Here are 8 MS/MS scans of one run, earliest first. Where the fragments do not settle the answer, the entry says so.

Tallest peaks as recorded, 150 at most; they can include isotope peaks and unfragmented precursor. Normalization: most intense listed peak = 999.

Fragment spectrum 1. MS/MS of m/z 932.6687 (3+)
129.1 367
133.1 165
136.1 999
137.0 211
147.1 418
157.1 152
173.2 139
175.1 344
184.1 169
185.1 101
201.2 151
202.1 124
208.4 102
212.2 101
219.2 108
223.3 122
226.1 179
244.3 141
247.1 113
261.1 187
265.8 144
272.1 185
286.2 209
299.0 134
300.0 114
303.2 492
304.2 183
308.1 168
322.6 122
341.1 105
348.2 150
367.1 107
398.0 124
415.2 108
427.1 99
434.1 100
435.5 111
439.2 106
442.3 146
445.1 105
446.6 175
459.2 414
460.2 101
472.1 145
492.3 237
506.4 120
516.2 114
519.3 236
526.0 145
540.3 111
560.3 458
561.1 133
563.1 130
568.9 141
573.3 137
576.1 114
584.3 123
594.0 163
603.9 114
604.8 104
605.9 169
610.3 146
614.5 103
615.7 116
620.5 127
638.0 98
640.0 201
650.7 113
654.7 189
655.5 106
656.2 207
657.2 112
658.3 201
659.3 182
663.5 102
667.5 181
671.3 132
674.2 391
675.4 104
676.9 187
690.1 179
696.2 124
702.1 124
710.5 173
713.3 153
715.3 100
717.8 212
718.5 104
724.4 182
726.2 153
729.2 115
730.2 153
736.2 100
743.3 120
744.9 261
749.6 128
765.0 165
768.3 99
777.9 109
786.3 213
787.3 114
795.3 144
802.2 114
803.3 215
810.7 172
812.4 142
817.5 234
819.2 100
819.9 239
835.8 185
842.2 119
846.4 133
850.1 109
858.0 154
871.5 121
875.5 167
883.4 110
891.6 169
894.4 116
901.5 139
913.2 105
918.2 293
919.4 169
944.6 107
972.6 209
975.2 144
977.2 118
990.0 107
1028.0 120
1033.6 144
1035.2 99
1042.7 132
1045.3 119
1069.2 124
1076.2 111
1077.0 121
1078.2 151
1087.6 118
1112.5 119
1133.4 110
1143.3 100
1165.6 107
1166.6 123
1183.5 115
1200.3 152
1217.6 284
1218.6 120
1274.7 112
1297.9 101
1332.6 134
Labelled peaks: y1 175.1 | b3-H3PO4 272.1 | b2 299.0 | y2 303.2 | y4 459.2 | y4 M+1 460.2 | y5 560.3 | y5 M+1 561.1 | y6 674.2 | y7 803.3 | b8 975.2 | y18++ or y9 1033.6 | y19++ 1077.0
Proposed sequence: MS[Phospho]AC[Carbamidomethyl]NSN[Deamidated]ENNENDDSDDENTGVQR (doubtful, 30%); alternatively MS[Phospho]AC[Carbamidomethyl]NSNENN[Deamidated]ENDDSDDENTGVQR (doubtful, 15%); alternatively MS[Phospho]AC[Carbamidomethyl]NSNENNEN[Deamidated]DDSDDENTGVQR (doubtful, 15%); alternatively MS[Phospho]AC[Carbamidomethyl]NSNEN[Deamidated]NENDDSDDENTGVQR (doubtful, 15%)

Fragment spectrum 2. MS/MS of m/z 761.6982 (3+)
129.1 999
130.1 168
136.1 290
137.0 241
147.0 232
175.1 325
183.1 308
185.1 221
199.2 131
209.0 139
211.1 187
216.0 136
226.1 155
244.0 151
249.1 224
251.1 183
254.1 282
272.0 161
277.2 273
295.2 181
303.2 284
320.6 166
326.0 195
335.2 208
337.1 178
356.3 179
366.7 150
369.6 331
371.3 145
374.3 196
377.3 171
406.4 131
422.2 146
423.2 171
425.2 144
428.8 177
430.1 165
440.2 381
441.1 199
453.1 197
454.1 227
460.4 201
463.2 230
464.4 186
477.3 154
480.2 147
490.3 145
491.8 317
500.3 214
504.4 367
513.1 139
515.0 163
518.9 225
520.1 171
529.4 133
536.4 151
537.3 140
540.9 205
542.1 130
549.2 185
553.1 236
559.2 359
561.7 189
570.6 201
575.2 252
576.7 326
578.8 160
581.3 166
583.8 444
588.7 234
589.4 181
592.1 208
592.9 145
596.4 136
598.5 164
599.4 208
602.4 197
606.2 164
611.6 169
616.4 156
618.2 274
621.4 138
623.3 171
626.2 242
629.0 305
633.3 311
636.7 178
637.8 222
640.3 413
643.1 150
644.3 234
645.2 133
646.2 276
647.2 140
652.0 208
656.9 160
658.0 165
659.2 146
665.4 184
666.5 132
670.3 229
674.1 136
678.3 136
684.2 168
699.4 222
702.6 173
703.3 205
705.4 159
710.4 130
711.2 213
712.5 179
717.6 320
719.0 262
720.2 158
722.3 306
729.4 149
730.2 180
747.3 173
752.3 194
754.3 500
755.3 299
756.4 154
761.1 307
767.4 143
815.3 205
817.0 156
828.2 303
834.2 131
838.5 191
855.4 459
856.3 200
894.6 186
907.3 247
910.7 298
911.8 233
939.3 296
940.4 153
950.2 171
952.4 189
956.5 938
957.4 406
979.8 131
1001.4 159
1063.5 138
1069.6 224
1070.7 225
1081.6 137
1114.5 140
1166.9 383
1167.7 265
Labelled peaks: Imm-Y 136.1 | y1 175.1 | y2 303.2 | b7-H3PO4++ 374.3 | y3-H2O 422.2 | y3 440.2 | b10++ 559.2 | y10++ 583.8 | y5-NH3 623.3 | y5 640.3 | b13-H3PO4++ 665.4 | b7-H3PO4 747.3 | y6 754.3 | y6 M+1 755.3 | y7 855.4 | y7 M+1 856.3 | y8 956.5 | y8 M+1 957.4 | y9 1069.6
Proposed sequence: QGS[Phospho]NKYSPSSPLTTNSIHQR as its M+1 isotope (leaning, 65%); alternatively QGSNKYS[Phospho]PSSPLTTNSIHQR as its M+1 isotope (doubtful, 25%); alternatively QGSNKYSPSS[Phospho]PLTTNSIHQR as its M+1 isotope (doubtful, 5%)
Localization is not certain.

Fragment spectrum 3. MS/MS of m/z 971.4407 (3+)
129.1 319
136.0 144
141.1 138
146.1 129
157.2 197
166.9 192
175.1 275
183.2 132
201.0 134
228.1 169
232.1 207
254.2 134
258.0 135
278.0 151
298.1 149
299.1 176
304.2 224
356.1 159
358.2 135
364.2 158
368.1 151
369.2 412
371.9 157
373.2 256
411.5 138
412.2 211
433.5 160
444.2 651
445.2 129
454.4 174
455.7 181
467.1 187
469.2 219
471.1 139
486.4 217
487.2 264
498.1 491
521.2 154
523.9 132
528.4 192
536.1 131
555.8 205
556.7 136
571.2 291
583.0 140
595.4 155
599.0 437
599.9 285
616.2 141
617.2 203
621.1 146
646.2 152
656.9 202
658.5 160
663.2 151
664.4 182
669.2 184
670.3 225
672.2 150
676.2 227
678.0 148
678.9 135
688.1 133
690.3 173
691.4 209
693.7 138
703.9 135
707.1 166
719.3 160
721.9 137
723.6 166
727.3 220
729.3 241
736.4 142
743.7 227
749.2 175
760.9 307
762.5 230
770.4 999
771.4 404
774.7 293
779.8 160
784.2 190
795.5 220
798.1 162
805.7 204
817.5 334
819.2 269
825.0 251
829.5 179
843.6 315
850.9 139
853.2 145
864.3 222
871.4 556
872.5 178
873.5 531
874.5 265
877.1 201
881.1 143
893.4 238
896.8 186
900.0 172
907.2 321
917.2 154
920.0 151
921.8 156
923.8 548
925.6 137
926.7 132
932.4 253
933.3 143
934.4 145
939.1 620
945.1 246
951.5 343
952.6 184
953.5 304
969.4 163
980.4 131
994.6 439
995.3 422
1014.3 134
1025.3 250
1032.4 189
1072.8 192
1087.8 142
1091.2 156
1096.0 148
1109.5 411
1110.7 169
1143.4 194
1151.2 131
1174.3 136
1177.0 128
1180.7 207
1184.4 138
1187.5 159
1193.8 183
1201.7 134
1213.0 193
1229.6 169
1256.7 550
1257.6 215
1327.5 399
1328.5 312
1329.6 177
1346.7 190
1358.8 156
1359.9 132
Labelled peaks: a1 129.1 | y1 175.1 | y2 232.1 | b2 304.2 | y3 369.2 | b3-H3PO4 373.2 | b3 471.1 | y4 498.1 | y5 599.0 | b13++ or y12++ 664.4 | b6-H3PO4 670.3 | y7 770.4 | y7 M+1 771.4 | b9-H3PO4 871.4 | b9-H3PO4 M+1 872.5 | y8 907.2 | y17++ 923.8 | y9 994.6 | y10 1109.5 | y11 1256.7 | y11 M+1 1257.6 | y12 1327.5 | y12 M+1 1328.5
Proposed sequence: RFS[Phospho]IIAGGSPSSSQEAFDSHGNTEHGR as its M+1 isotope (fairly confident, 85%); alternatively RFSIIAGGS[Phospho]PSSSQEAFDSHGNTEHGR as its M+1 isotope (doubtful, 10%)
Localization is not certain.
Mods: phosphorylation on S3
Elemental formula: C118H180N39O46P
Order not shown by the fragments: R1-F2, I4-P10, S11-E15, G21-N22

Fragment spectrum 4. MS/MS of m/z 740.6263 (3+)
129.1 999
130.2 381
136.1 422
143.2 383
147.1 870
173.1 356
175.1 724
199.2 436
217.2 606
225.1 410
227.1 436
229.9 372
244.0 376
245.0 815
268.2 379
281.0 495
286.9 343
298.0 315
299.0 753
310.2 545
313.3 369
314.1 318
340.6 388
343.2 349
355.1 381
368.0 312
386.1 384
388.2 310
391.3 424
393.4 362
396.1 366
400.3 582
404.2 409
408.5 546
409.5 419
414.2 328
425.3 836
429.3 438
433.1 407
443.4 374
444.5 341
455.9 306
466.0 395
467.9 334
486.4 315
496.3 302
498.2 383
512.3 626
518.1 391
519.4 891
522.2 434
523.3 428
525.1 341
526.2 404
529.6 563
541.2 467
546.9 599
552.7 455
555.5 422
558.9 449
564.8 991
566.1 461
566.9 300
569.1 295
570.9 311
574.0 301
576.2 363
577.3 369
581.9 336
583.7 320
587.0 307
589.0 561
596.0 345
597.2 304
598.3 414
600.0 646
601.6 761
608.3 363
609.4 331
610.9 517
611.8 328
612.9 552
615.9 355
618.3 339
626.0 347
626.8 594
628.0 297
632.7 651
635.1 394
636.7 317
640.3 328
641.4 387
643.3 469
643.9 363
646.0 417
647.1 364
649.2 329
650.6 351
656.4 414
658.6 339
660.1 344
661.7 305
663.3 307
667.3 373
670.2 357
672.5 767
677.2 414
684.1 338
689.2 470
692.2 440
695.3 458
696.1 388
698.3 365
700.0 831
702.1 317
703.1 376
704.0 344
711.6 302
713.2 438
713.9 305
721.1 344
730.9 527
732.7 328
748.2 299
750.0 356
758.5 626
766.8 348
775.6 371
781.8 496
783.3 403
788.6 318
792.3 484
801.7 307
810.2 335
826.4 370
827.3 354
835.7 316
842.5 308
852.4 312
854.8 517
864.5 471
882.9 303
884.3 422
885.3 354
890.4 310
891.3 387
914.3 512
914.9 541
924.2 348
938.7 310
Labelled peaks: Imm-Y 136.1 | y1 or a2 147.1 | b2 175.1 | y2 310.2 | y3 425.3 | y4 512.3 | b12++ 596.0
Proposed sequence: SSSST[Phospho]PFSTGGNDSNNSSDYK as its M+1 isotope (doubtful, 30%); alternatively SSSSTPFS[Phospho]TGGNDSNNSSDYK as its M+1 isotope (doubtful, 15%); alternatively SSS[Phospho]STPFSTGGNDSNNSSDYK as its M+1 isotope (doubtful, 10%); alternatively SSSSTPFST[Phospho]GGNDSNNSSDYK as its M+1 isotope (doubtful, 10%)
Localization is not certain.

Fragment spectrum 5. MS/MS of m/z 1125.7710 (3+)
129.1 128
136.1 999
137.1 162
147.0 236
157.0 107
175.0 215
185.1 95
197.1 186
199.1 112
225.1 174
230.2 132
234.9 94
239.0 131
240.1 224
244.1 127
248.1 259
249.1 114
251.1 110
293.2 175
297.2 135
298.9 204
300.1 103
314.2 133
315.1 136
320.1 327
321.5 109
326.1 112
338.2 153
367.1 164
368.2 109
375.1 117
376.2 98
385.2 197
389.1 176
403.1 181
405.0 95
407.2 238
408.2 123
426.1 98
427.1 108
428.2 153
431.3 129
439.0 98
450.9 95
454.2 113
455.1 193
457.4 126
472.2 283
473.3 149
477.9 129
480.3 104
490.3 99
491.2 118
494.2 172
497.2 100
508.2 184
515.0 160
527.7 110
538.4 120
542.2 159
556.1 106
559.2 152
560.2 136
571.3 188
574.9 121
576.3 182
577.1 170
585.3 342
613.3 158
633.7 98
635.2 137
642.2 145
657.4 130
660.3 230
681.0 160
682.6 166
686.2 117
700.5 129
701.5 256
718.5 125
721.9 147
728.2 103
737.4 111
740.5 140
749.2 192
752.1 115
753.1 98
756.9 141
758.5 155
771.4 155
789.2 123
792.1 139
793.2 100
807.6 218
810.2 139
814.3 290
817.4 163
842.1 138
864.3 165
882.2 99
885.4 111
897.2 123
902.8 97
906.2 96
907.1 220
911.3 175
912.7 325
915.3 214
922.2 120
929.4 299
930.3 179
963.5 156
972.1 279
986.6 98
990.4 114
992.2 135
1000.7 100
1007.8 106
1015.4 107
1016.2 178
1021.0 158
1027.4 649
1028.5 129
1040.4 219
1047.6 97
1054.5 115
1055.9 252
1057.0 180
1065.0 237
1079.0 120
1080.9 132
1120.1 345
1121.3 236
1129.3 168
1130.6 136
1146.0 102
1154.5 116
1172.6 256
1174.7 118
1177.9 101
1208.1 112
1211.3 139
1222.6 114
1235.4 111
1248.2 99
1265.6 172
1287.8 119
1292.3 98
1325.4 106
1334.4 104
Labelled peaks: y1-H2O 129.1 | Imm-Y 136.1 | y1 or a2 147.0 | b2-H2O 157.0 | b2 175.0 | y2 248.1 | b3-H2O 320.1 | b3 338.2 | y3 385.2 | y4 472.2 | b5-H2O 494.2 | y5 585.3 | b6 613.3 | y8 or b15++ 929.4 | y17++ 1021.0 | y9-NH3 1040.4 | y10-H2O 1154.5 | y10 1172.6 | y20++ 1177.9
Proposed sequence: SSYSSTYY[Phospho]ENALT[Phospho]DDDNDDKDNDISHTK as its M+2 isotope (doubtful, 25%); alternatively SSYSSTY[Phospho]YENALT[Phospho]DDDNDDKDNDISHTK as its M+2 isotope (doubtful, 20%); alternatively SSYS[Phospho]STYYENALT[Phospho]DDDNDDKDNDISHTK as its M+2 isotope (doubtful, 15%); alternatively SSYSS[Phospho]TYYENALT[Phospho]DDDNDDKDNDISHTK as its M+2 isotope (doubtful, 10%)
Localization is not certain.

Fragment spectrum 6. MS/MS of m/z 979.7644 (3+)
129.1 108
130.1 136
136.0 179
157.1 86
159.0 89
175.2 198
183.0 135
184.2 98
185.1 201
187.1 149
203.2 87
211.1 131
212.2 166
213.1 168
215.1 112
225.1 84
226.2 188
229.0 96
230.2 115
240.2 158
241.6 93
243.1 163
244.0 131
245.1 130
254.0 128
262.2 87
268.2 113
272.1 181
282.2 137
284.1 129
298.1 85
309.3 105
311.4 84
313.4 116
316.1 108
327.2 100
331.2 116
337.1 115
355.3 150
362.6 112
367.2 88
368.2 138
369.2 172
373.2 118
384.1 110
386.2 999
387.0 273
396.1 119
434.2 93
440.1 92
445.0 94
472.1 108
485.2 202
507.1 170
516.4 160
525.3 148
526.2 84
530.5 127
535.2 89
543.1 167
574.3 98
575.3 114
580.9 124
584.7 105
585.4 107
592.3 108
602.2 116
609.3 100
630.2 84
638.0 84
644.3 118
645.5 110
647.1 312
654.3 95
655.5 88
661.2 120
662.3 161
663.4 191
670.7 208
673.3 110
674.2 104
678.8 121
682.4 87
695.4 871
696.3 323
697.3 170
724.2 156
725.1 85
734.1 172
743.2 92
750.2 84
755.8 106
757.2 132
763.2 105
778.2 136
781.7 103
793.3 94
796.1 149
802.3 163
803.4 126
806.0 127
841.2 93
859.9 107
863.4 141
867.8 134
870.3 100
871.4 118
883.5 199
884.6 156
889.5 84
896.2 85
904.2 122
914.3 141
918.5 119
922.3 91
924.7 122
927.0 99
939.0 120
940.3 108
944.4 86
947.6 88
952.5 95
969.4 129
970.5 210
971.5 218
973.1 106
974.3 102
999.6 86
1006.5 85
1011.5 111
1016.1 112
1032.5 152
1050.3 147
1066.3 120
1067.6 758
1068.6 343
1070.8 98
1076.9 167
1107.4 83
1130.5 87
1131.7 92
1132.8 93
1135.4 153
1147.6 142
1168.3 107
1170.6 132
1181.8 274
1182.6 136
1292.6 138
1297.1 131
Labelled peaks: Imm-Y 136.0 | y1 175.2 | b2-H2O 185.1 | b2 203.2 | a3 262.2 | y3-H2O 368.2 | y3-NH3 369.2 | y3 386.2 | y4 485.2 | y6 695.4 | y6 M+1 696.3 | y8 883.5 | y9 970.5 | b9 1006.5 | y10 1067.6 | y10 M+1 1068.6
Proposed sequence: TTSAAEYS[Phospho]DDYEDVQNPSSTPIVPNR as its M+1 isotope (doubtful, 30%); alternatively TTSAAEYSDDY[Phospho]EDVQNPSSTPIVPNR as its M+1 isotope (doubtful, 20%); alternatively TTS[Phospho]AAEYSDDYEDVQNPSSTPIVPNR as its M+1 isotope (doubtful, 15%); alternatively TT[Phospho]SAAEYSDDYEDVQNPSSTPIVPNR as its M+1 isotope (doubtful, 10%)
Localization is not certain.

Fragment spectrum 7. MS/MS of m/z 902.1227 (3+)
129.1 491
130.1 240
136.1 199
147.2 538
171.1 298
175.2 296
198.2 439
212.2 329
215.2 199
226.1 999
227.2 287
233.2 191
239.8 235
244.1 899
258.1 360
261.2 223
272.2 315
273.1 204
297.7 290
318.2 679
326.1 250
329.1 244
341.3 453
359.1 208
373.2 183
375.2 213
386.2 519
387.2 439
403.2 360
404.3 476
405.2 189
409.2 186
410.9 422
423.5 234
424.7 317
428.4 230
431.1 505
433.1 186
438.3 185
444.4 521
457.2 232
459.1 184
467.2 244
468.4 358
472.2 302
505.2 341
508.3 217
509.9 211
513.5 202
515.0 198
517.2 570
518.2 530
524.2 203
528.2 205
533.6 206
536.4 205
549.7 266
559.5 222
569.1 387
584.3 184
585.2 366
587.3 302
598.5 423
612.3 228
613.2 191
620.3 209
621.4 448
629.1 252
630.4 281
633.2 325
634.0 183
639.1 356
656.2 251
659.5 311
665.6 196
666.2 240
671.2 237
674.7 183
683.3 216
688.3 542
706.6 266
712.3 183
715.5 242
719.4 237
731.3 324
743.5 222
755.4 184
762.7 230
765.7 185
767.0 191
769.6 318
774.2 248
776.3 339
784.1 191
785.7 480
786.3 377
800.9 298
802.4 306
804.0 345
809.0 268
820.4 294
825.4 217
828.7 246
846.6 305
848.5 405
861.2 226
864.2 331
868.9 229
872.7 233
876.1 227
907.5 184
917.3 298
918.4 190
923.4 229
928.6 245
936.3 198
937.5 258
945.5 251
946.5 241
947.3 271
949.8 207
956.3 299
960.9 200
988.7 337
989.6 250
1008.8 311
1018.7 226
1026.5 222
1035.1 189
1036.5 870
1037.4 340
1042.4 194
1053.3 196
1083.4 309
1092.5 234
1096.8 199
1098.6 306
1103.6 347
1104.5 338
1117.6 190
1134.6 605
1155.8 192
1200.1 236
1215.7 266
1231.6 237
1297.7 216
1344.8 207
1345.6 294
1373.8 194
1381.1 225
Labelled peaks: y1-H2O 129.1 | y1 147.2 | y3 404.3 | b9-H3PO4++ 468.4 | b5 621.4 | y5 630.4 | y13++ 785.7 | b14++ 800.9 | b8-H3PO4 848.5 | b18-H3PO4++ or y8 988.7 | y9 1103.6 | b10 1134.6 | b11 or y10 1231.6 | y11 1344.8
Proposed sequence: S[Phospho]PTRVPEVSTPQLQDEQTLIQEK as its M+1 isotope (fairly confident, 90%); alternatively SPT[Phospho]RVPEVSTPQLQDEQTLIQEK as its M+1 isotope (doubtful, 5%)
Localization is not certain.
Mods: phosphorylation on S1
Elemental formula: C112H188N31O44P
Order not shown by the fragments: S1-V5, P6-T10, P11-Q12, L13-Q14, D15-T18, Q21-E22

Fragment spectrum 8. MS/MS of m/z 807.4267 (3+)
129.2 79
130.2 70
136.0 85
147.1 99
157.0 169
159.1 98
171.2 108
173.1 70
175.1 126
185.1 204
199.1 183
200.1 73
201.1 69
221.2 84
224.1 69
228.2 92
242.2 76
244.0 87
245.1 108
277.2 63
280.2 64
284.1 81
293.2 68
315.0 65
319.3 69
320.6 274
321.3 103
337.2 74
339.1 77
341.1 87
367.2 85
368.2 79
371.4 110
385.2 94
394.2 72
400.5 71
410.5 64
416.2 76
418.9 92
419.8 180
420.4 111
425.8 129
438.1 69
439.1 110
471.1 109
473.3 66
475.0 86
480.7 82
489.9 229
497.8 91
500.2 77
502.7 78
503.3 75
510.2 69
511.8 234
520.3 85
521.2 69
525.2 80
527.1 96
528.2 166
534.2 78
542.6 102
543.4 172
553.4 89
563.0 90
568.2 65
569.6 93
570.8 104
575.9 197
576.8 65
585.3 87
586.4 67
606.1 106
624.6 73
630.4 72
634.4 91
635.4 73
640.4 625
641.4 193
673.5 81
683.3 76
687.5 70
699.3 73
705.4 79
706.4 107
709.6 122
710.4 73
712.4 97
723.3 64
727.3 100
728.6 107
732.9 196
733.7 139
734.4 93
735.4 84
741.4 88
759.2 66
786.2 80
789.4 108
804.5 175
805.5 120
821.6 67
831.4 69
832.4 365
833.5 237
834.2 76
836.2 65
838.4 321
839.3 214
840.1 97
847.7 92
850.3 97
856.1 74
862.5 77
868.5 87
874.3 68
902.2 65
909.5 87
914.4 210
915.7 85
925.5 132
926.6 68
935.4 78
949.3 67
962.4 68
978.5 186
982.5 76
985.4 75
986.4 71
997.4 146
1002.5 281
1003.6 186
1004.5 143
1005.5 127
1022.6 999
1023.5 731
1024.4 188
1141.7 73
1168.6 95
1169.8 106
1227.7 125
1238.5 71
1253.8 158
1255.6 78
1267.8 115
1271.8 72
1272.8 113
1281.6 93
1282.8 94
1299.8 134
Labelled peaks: a1 129.2 | Imm-Y 136.0 | y1 175.1 | b6++ or y3-H2O 367.2 | y3 385.2 | y8++ 419.8 | b4-NH3 503.3 | b4 520.3 | y5 543.4 | b5 634.4 | y6 640.4 | y6 M+1 641.4 | y7 741.4 | a7 804.5 | b7 832.4 | b7 M+1 833.5 | y8 838.4 | y8 M+1 839.3 | y9 925.5 | y9 M+1 926.6 | b18++ 982.5 | b9-H3PO4 1002.5 | b9-H3PO4 M+1 1003.6 | y10 1022.6 | y10 M+1 1023.5 | b12-H3PO4 1299.8
Proposed sequence: RYSLNVVTS[Phospho]PSIPSPTPSAPIR as its M+1 isotope (leaning, 65%); alternatively RYSLNVVTSPS[Phospho]IPSPTPSAPIR as its M+1 isotope (doubtful, 25%); alternatively RYSLNVVT[Phospho]SPSIPSPTPSAPIR as its M+1 isotope (doubtful, 10%)
Localization is not certain.

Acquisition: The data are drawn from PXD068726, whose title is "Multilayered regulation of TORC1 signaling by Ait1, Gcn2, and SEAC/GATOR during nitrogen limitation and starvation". The biological source of the sample is Saccharomyces cerevisiae. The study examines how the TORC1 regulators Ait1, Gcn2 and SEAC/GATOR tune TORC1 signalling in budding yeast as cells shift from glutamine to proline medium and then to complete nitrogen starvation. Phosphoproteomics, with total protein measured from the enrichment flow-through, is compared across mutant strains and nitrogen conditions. Protein cleavage by trypsin. Recorded on Orbitrap Fusion Lumos. Fragment masses are of low resolution, good to about 0.5 m/z.